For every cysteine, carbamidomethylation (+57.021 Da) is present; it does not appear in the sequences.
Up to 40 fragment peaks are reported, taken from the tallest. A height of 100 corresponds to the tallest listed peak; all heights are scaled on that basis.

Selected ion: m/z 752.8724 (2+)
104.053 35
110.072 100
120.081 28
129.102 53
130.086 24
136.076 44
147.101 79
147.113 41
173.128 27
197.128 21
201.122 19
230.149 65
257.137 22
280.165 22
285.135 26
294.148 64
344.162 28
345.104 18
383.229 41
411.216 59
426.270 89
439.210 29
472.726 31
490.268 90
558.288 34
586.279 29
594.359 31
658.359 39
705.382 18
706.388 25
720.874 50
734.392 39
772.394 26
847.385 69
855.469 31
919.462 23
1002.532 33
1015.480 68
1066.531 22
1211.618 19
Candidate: IGMHFFNPAPVM[Oxidation]K
Estimated probability: 0.99
Chemical formula: C70H105N17O16S2 | Calculated mass: 1503.7367 Da | Share of listed intensity explained: 77% | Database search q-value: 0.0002 | Measured neutral mass: 1503.730 Da | Residues whose order the peaks leave open: I1-H4, P10-V11
Ion assignments:
104.053 35 Imm-M
110.072 100 Imm-H
120.081 28 Imm-F
129.102 53 y1-H2O
130.086 24 y1-NH3
136.076 44 n/a
147.101 79 n/a
147.113 41 y1
173.128 27 n/a
197.128 21 int(PV)
201.122 19 n/a
230.149 65 y2-CH4SO
257.137 22 int(HF-CO)
280.165 22 n/a
285.135 26 int(HF)
294.148 64 y2
344.162 28 int(PVM[Oxidation])
345.104 18 n/a
383.229 41 n/a
411.216 59 a4
426.270 89 y4-CH4SO
439.210 29 b4
472.726 31 b8^2
490.268 90 y4
558.288 34 n/a
586.279 29 b5
594.359 31 y6-CH4SO
658.359 39 y6
705.382 18 n/a
706.388 25 n/a
720.874 50 p-CH4SO^2
734.392 39 n/a
772.394 26 y7
847.385 69 b7
855.469 31 y8-CH4SO
919.462 23 y8
1002.532 33 y9-CH4SO
1015.480 68 b9
1066.531 22 y9
1211.618 19 b11

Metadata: The proteins had been digested by trypsin. MS2 spectra: HCD, acquired on Q Exactive HF.